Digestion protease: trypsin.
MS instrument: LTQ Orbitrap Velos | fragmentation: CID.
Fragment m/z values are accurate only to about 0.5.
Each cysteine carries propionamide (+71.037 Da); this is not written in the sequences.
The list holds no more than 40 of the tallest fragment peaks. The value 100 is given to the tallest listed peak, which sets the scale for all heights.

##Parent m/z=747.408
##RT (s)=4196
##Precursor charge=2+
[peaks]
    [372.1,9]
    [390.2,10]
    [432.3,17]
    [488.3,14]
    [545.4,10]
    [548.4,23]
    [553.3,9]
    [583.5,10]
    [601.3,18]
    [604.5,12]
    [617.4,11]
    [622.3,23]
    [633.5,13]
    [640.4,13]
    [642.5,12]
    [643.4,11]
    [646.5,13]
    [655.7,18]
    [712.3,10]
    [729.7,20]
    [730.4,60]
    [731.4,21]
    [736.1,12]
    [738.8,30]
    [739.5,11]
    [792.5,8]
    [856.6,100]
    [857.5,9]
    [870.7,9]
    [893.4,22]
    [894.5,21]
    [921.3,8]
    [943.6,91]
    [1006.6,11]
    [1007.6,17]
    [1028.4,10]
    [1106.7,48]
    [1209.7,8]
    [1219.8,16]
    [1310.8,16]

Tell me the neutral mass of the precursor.
It is 1492.801 Da, since (m/z − 1.00728) × 2 gives that value.

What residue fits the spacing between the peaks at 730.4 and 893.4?
The gap comes to 163.0. The residue that fits is tyrosine (Y), residue mass 163.1.

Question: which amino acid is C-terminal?
Lysine (K)

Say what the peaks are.
617.4	y5
730.4	y6
893.4	y7
1006.6	y8
601.3	b6
488.3	y4 or b5
731.4	y6 iso1

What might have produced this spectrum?
1) AITSDLYLEDILK (confidence 99%)

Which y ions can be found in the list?
y5, y6, y7 and y8.